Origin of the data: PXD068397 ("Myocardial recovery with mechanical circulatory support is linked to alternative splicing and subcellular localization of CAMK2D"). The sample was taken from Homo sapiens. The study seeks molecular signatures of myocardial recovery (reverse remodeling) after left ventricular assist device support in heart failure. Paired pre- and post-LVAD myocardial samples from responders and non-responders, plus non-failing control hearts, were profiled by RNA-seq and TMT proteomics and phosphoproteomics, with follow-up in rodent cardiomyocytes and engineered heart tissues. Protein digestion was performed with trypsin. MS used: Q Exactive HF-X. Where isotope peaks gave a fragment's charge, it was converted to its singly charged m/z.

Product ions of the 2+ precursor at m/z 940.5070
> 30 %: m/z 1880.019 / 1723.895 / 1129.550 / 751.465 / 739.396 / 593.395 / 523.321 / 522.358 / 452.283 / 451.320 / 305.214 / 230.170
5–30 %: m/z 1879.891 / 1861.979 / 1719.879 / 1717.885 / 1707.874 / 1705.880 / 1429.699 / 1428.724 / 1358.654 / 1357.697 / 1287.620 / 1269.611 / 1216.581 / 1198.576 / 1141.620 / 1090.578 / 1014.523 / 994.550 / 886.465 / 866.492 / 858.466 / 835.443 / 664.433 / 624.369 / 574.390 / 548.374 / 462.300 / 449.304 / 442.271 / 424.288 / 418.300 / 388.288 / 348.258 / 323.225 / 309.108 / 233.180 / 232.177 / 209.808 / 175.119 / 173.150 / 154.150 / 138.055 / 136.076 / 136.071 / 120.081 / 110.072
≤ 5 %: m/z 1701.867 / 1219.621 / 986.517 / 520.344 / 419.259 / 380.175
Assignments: 451.320: y1 +K[+304.2071]; 522.358: y2 +A; 593.395: y3 +A; 664.433: y4 +A; 751.465: y5 +S; 866.492: y6 +D; 994.550: y7 +Q; 1141.620: y8 +F; 1357.697: y10 +TD; 1428.724: y11 +A; 452.283: b1 +[+304.2071]-F; 523.321: b2 +A; 624.369: b3 +T; 739.396: b4 +D; 886.465: b5 +F; 1014.523: b6 +Q; 1129.550: b7 +D; 1216.581: b8 +S; 1287.620: b9 +A; 1358.654: b10 +A; 1429.699: b11 +A; 1198.576: b8-H2O; 1269.611: b9-H2O; 424.288: a1; 858.466: a5; 1880.019: precursor; 120.081: imm. F; 305.214: cleaved tag
Possible sequences:
1. [+304.2071]-FATDFQDSAAAK[+304.2071], probability 99%
Monoisotopic mass: 1878.9973 Da | Precursor error: +1.2 ppm | Share of listed intensity explained: 66% | Cleavages seen: 11 of 11 | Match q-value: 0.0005 | Source protein: Alpha-1-antichymotrypsin (SERPINA3, P01011) | Protein positions: 166-177 | Species: Homo sapiens | Observed mass: 1878.999 Da | Termini: one end was not made by the enzyme | Residues whose order the peaks leave open: none